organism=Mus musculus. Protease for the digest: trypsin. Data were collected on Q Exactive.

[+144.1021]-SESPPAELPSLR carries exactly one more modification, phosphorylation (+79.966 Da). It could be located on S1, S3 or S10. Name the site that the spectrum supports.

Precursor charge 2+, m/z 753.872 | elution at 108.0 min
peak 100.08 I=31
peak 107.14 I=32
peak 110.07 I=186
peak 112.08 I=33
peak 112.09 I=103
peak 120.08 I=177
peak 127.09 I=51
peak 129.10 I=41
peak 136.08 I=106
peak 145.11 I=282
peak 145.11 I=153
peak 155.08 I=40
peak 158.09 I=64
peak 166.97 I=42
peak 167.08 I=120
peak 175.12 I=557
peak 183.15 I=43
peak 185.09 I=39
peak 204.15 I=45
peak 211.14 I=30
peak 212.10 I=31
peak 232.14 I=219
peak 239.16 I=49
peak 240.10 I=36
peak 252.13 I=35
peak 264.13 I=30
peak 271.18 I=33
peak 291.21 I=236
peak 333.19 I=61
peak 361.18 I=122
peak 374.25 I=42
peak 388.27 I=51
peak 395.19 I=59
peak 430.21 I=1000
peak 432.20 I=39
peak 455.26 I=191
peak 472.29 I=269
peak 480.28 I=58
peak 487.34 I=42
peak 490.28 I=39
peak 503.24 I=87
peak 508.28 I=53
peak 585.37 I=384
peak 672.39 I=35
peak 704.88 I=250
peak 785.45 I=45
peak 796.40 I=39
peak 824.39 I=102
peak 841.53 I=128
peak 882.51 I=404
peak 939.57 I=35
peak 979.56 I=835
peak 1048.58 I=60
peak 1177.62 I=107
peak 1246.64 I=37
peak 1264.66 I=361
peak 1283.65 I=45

Fits S3, not S1: b1 at 232.14 and b2 at 361.18. The fragment evidence, y5 at 585.37, y8 at 882.51 and y9 at 979.56, agrees with S3 but not with S10. The modified residue is S3: [+144.1021]-SES[+79.9663]PPAELPSLR.

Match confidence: 99%
Labelled peaks: imm(R-17) at 112.09, tag ion at 145.11, y1-17 at 158.09, internal PS-18 at 167.08, y1 at 175.12, internal LP-28 at 183.15, internal PS at 185.09, a1 at 204.15, internal LP at 211.14, b1 at 232.14, y2-17 at 271.18, a2 at 333.19, b2 at 361.18, internal PPAE at 395.19, b3-98 at 430.21, y4-17 at 455.26, y4 at 472.29, y9(2+) at 490.28, internal PPAEL at 508.28, y5 at 585.37, prec-98(2+) at 704.88, y7 at 785.45, b7-98 at 824.39, y8 at 882.51, y9 at 979.56, y10-98 at 1048.58, y11-98 at 1177.62